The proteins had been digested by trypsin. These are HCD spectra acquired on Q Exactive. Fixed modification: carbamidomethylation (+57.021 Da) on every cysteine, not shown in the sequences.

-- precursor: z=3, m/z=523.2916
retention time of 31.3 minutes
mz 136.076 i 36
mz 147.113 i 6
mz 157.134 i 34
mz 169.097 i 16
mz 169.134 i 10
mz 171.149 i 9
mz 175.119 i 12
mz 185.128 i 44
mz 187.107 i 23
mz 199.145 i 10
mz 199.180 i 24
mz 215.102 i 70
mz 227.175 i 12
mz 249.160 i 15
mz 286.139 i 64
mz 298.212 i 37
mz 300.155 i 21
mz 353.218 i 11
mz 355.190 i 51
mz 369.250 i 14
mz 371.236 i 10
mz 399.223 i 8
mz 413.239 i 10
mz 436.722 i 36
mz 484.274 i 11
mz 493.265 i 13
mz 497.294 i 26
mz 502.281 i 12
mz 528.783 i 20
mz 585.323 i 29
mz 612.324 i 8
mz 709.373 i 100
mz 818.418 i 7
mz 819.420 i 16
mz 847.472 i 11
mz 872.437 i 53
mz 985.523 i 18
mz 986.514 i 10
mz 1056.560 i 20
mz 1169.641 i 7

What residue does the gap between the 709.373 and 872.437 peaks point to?
The residue mass of tyrosine (Y) is 163.063, which matches the gap of 163.064.

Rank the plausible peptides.
VDAILAIYPDGHKR, probability 99%

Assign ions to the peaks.
- imm. Y, 136.08
- internal AI-CO, 157.13
- y(1), 175.12
- internal AI, 185.13
- a(2), 187.11
- internal IL-CO, 199.18
- b(2), 215.10
- internal IL, 227.18
- b(3), 286.14
- internal AIL, 298.21
- internal DAI, 300.16
- y(6)++, 355.19
- internal AILA, 369.25
- b(4), 399.22
- internal DAIL, 413.24
- y(7)++, 436.72
- y(8)++, 493.27
- y(4), 497.29
- y(9)++, 528.78
- y(10)++, 585.32
- y(5), 612.32
- y(6), 709.37
- y(7), 872.44
- y(8), 985.52
- y(9), 1056.56
- y(10), 1169.64